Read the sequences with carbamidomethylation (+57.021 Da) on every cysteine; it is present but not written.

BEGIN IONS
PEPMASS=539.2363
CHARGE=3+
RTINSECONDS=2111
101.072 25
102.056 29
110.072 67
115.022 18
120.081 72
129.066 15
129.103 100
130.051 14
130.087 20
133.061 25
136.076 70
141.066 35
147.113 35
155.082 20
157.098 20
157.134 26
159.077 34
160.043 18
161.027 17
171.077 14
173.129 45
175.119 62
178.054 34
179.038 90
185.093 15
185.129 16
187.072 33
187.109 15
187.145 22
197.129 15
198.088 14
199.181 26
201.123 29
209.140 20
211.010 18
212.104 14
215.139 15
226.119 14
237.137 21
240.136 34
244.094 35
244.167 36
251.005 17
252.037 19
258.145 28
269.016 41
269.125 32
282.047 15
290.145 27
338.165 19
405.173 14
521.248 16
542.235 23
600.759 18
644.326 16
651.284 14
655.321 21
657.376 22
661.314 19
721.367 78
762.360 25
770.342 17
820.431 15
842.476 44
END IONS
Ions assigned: 175.119 y1 +R, 290.145 y2 +D, 405.173 y3 +D, 542.235 y4 +H, 655.321 y5 +L, 770.342 y6 +D, 600.759 y10^2, 651.284 y11^2 +T, 187.072 b2 +AD, 244.094 b3 +G, 159.077 a2, 110.072 immonium H
Putative peptide: ADGATSDDLDLHDDR
Assignment confidence: 99%
Modifications: none | Elemental formula: C63H98N20O30 | Calculated mass: 1614.6758 Da | Error: +7.0 ppm | Backbone bonds with an ion: 10 of 14 | Measured neutral mass: 1614.687 Da

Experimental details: Species sampled: Homo sapiens. Conditions of this sample: strain: SK-MEL-103; material: cells; treatment: bait: empty vector (FLAG-S); extract: tandem affinity purification (anti-FLAG then S-protein). Enzymatic digestion was performed using trypsin. Peptides were fragmented with HCD and the spectra were recorded on Q Exactive.